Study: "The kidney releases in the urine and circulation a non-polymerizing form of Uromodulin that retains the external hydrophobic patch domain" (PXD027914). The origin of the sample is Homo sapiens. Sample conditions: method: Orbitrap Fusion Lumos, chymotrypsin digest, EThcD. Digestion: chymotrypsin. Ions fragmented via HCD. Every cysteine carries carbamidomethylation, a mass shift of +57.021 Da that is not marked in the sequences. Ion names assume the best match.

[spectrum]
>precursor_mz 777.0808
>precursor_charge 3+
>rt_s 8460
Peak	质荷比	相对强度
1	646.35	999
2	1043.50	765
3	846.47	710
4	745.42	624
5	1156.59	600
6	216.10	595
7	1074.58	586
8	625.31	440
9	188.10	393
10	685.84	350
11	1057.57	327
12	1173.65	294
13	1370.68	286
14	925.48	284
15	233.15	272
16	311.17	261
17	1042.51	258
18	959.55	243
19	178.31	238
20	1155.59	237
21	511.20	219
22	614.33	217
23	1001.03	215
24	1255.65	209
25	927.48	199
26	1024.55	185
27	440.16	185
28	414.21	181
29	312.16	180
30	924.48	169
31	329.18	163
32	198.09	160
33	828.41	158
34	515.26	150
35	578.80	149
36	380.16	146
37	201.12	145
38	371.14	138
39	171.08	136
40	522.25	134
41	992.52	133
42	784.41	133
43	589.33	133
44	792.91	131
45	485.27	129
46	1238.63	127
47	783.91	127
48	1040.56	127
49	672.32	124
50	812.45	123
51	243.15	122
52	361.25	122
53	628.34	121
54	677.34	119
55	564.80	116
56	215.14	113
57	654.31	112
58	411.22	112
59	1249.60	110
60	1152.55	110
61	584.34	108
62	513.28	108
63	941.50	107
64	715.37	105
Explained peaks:
233.15 y2
361.25 y3
589.33 y5
646.35 y6
745.42 y7
846.47 y8
959.55 y9
1074.58 y10
1173.65 y11
1001.03 y18 2+
1057.57 y19 2+
216.10 b2
329.18 b3
672.32 b6
1043.50 b9
522.25 b9 2+
1156.59 b10
578.80 b10 2+
1255.65 b11
1370.68 b12
685.84 b12 2+
792.91 b14 2+
215.14 y2-H2O
992.52 y18-NH3 2+
198.09 b2-H2O
311.17 b3-H2O
312.16 b3-NH3
654.31 b6-H2O
1238.63 b11-NH3
677.34 b12-NH3 2+
783.91 b14-H2O 2+
188.10 a2
201.12 internal TV
243.15 internal NK
414.21 internal GNNK
485.27 internal LKDQ
784.41 b14-H2O 2+ isotope
Peptide candidates:
* NTIDDLKDQIVDLTVGNNKTL (99%)
PTMs: none
Monoisotopic mass: 2328.2173 Da
Precursor error: +1.4 ppm
Intensity explained: 69%
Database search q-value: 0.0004
From protein: Keratin, type I cytoskeletal 9 (KRT9, P35527)
Measured neutral mass: 2328.221 Da
Order not fixed by the main ion series: N1-T2, D4-L6, K7-Q9, T20-L21